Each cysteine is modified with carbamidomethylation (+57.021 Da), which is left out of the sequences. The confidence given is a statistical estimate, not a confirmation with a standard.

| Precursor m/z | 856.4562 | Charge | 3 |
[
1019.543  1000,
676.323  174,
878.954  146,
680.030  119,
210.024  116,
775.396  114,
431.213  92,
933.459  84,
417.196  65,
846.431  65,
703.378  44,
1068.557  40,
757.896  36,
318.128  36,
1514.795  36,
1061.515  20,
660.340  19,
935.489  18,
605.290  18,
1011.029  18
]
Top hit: LSTEVPAIGNAPVHLHIDSAPTATR (prob. 0.90)
Mods: none; Molecular formula: C112H183N33O36; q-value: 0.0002; Protein's organism: Pseudomonas putida; Measured neutral mass: 2566.347 Da; Order not fixed by the main ion series: L1-E4, P6-A7, G9-A11, P12-L15, H16-D18, S19-R25
Fragment ions: 1019.543: y20++ | 878.954: y17++ | 431.213: b4 | 417.196: internal-STEV | 703.378: y7 | 1068.557: y10 | 757.896: y14++ | 318.128: internal-STE | 1514.795: y14 | 935.489: y18++ | 1011.029: y20-NH3++

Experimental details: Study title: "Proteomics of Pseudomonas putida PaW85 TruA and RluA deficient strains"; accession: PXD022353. The sample was prepared from Pseudomonas putida KT2440. Proteins were proteolysed with trypsin. Run on LTQ Orbitrap XL.